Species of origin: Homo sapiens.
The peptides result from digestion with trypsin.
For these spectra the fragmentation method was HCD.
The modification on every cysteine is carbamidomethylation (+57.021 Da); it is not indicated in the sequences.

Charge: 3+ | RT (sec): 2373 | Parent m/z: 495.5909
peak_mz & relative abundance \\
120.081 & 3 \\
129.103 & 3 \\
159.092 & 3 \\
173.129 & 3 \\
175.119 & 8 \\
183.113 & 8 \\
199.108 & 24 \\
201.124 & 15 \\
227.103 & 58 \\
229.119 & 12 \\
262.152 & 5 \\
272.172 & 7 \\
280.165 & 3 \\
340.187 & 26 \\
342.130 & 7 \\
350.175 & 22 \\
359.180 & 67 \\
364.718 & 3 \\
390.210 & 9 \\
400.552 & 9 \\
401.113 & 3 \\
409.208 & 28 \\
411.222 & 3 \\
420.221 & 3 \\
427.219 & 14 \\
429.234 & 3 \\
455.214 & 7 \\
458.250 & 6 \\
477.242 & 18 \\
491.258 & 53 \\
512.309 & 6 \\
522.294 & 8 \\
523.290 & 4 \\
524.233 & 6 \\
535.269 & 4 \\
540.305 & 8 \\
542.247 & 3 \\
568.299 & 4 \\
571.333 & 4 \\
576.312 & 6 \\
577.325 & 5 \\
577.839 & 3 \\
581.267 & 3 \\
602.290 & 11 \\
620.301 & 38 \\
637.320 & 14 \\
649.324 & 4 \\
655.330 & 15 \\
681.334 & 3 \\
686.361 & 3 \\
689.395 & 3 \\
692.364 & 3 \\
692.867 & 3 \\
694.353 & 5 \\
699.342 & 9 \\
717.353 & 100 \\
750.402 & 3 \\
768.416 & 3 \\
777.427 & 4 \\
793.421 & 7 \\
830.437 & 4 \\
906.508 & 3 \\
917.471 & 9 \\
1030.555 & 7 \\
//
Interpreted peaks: y1 (175.119); PE-CO internal (199.108); a2 (201.124); PE internal (227.103); b2 (229.119); y2 (262.152); PEL internal (340.187); DPE internal (342.130); y6-H2O^2 (350.175); y6^2 (359.180); y3 (390.210); a4 (427.219); b4 (455.214); y4 (491.258); a5 (540.305); b5 (568.299); y5-H2O (602.290); y5 (620.301); b6-H2O (637.320); b6 (655.330); y6-H2O (699.342); y6 (717.353); b7-H2O (750.402); b7 (768.416); y7 (830.437); y8 (917.471); y9 (1030.555)
Best candidate: LDPELSLPETQSR 99%
Calculated monoisotopic mass: 1483.7518 Da
Error: -0.7 ppm
Intensity explained: 74%
Cleavages seen: 10 of 12
Order taken from the database: L1-D2, P3-E4